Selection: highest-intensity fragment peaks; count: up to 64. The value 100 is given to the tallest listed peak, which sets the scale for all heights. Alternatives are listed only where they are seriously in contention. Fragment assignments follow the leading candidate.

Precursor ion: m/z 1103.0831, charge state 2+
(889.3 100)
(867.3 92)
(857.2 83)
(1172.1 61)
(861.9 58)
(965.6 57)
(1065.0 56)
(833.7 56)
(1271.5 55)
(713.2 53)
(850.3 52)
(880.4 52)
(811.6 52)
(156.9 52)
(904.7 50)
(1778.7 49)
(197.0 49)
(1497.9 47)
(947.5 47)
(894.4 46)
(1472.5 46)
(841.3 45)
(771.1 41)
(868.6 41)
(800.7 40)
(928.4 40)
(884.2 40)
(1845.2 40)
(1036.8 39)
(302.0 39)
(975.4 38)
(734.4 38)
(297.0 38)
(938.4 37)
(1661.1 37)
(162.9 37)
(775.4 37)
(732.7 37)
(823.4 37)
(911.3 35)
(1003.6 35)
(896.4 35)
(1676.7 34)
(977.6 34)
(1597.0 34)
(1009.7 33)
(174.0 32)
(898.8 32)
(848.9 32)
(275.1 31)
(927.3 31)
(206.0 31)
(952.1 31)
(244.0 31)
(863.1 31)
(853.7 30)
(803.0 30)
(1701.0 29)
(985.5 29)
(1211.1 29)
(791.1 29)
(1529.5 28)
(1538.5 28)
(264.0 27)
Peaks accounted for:
775.4: b8+
1271.5: b13+
1529.5: b17+
197.0: b2-H2O+
244.0: a3+
Best match: DVGDALFGLKALAGGSGMALDVK (weak, 45%); or something unlisted (weak, 55%)

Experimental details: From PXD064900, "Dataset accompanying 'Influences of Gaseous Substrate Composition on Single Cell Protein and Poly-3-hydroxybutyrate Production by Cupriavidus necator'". The sample was sourced from Cupriavidus necator H16. Peptides were produced with trypsin as the protease. Spectra were acquired on Orbitrap Fusion Lumos. Fragment tolerance: 0.5 m/z.